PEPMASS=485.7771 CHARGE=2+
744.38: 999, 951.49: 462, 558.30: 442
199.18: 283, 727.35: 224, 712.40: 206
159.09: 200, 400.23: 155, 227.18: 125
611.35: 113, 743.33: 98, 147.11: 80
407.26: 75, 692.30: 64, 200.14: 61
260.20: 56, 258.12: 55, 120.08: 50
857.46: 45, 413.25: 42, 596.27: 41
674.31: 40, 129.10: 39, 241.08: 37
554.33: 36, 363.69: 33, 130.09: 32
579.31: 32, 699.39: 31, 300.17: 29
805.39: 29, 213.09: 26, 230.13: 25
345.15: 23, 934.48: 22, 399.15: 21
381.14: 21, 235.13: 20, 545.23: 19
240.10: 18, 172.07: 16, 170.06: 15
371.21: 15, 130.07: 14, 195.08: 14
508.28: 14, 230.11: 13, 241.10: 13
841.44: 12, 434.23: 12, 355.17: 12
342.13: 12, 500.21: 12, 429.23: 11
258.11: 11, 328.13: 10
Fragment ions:
400.23: y4
558.30: y6 +AS
744.38: y7 +W
857.46: y8 +L
429.23: y8++
227.18: b2 +LL
413.25: b3 +W
235.13: y5-H2O++
727.35: y7-NH3
363.69: y7-H2O++
199.18: a2
230.13: internal WA-CO
258.12: internal WA
300.17: internal LW
345.15: internal WAS
371.21: internal LWA
159.09: immonium W
Possible identities: {"LLWASPAGR": "99%"}
Mods: none | Elemental formula: C45H71N13O11 | Calculated monoisotopic mass: 969.5396 Da | Cleavages seen: 4 of 8 | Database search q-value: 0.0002 | From protein: Protein tyrosine phosphatase receptor type C-associated protein (Ptprcap, Q64697) | Location: 81-89 | Species: Mus musculus | Stretches of unproven order: A4-S5, P6-R9

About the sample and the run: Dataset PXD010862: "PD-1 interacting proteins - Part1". Source species: Mus musculus. The study identifies proteins interacting with the coinhibitory receptor PD-1 in primary mouse CD4+ effector T cells by affinity purification of endogenously Twin-Strep-tagged PD-1 followed by mass spectrometry. Cells from PD-1-OST knock-in mice and from wild-type control mice were left unstimulated or treated with pervanadate for 2, 5 or 15 min, in three independent biological replicates. Sample details: material: CD4+ effector T cells; extract: Strep-Tactin affinity purification of PD-1 complexes. Peptides were produced with trypsin as the protease. Tandem mass spectra were obtained on Orbitrap Fusion Lumos. The peak lists were processed by MaxQuant, which moves fragments of known charge to their 1+ m/z.